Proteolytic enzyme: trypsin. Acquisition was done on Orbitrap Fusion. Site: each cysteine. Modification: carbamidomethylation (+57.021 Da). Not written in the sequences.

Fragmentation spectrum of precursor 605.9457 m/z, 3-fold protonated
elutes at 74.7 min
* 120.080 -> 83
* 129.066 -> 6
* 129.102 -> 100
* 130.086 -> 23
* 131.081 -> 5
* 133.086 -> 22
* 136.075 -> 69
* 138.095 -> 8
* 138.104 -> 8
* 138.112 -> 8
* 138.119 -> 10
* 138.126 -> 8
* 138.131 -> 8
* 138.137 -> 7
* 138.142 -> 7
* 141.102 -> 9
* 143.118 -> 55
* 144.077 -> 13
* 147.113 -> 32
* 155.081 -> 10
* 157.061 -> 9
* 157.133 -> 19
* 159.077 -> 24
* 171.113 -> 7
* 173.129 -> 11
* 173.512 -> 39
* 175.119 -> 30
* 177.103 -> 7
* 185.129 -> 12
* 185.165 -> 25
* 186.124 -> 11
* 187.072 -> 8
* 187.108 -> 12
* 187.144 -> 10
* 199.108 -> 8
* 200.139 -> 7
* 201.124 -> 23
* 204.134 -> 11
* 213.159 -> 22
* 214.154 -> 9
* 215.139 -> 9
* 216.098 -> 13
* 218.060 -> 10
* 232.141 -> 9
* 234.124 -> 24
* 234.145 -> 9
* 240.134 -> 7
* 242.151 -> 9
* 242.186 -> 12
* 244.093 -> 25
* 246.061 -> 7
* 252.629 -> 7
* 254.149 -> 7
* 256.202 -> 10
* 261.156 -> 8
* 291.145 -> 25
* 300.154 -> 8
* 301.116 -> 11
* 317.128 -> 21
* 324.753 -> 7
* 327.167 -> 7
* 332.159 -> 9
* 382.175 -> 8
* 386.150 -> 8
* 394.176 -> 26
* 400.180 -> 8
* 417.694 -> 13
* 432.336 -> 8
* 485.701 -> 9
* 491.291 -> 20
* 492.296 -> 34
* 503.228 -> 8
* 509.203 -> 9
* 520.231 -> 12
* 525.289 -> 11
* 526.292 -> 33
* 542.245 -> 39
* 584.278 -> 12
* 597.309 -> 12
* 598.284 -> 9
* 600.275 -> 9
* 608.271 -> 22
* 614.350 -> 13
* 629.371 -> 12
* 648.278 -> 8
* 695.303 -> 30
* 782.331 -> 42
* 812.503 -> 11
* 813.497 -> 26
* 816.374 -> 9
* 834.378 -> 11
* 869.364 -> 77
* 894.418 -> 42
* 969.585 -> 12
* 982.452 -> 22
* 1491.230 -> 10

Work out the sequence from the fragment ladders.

At charge 3+, a precursor m/z of 605.9457 gives a neutral mass of 1814.815 Da.

y-ion series, C-terminus onward, starting at 19.018 (water plus a proton):
y1 147.113: +128.095 = K
y2 234.145: +87.032 = S
y3 394.176: +160.031 = C(+57.02)
y4 509.203: +115.027 = D
y5 608.271: +99.068 = V
y6 695.303: +87.032 = S
y7 782.331: +87.028 = S
y8 869.364: +87.033 = S
y9 982.452: +113.088 = L/I
Delta mass, final y ion to intact peptide (MH+): 833.37 = an open gap

b-ion series, N-terminus onward, starting at 1.007 (a proton):
b2 218.060: +217.053 = a gap (could be C(+57.02) + G, in either order)
b3 317.128: +99.068 = V
b5 503.228: +186.100 = a gap (could be S + V, in either order)
b6 600.275: +97.047 = P
b8 834.378: +234.103 = a gap (could be A + Y, or F + S, or H + P, in either order)

Combined: <217.053>V<186.100>P<234.103>LSSSVDCSK. These steps give only the mass of each gap. L is written for L/I.

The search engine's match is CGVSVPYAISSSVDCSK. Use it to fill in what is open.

217.053 Da is C[+57.0215]G, whose residues add up to 217.052.
186.100 Da is SV, whose residues add up to 186.100.
234.103 Da is YA, whose residues add up to 234.100.
Total: 1814.818 Da calculated, 1814.815 Da from the precursor.

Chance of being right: 0.99
What each peak is:
y1 147.11
y2 234.15
y3 394.18
y4 509.20
y5 608.27
y6 695.30
y7 782.33
y8 869.36
y9 982.45
b2 218.06
b3 317.13
b5 503.23
b6 600.28
b8 834.38
y1-H2O 129.10
y1-NH3 130.09
b4-H2O 386.15
b8-H2O 816.37
internal PYA 332.16
Imm-Y 136.08